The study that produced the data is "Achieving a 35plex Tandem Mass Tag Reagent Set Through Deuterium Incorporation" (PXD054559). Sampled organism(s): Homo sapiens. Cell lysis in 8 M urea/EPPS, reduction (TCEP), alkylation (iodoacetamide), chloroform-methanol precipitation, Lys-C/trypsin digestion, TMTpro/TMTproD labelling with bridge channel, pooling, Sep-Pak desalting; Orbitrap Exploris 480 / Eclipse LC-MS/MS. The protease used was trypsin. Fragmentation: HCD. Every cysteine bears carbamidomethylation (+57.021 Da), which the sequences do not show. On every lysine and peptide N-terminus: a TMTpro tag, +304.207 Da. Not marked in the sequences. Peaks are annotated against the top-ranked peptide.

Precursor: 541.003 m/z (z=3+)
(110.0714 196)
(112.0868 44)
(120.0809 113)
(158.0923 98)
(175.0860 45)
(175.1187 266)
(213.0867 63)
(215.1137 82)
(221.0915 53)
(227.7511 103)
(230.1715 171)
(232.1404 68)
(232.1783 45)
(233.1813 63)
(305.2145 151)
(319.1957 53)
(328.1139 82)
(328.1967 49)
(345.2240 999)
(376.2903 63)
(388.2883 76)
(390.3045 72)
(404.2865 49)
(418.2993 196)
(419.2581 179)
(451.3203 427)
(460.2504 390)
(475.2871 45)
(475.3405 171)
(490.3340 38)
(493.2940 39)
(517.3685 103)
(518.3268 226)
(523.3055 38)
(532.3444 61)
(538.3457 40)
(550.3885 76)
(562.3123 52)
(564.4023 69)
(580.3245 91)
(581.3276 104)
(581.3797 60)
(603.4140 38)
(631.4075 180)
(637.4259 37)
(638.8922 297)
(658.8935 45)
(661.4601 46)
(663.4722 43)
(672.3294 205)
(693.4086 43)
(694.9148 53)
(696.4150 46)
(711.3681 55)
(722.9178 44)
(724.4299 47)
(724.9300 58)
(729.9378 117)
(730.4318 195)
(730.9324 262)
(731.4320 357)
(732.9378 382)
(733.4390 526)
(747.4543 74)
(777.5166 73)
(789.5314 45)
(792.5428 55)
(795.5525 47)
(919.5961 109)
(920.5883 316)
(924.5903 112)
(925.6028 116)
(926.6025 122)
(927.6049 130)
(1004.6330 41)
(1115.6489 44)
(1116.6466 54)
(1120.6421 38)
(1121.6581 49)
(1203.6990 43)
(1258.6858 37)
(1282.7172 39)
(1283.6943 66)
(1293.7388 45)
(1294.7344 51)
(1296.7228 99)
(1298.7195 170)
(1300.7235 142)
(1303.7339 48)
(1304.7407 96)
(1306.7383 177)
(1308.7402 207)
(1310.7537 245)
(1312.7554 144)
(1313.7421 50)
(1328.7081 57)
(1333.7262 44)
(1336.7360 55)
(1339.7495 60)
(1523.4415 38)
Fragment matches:
y1	175.1187
y2	232.1404
y3	345.2240
y4	460.2504
y6	672.3294
y8	1203.6990
b1	418.2993
b2	517.3685
b3^2	475.3405
b5^2	581.3797
b6^2	638.8922
y1-17	158.0923
y2-17	215.1137
y3-17	328.1967
a1	390.3045
internal PDD	328.1139
R-17 immonium	112.0868
whole tag	305.2145
First choice: LVKPDDIGR [confident, 99%]
Molecular formula: C60[13C]14H127N15[15N]4O20 | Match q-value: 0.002 | Source protein: F-box only protein 5 (FBXO5, Q9UKT4) | Neutral mass: 1619.987 Da | Residues whose order the peaks leave open: P4-D5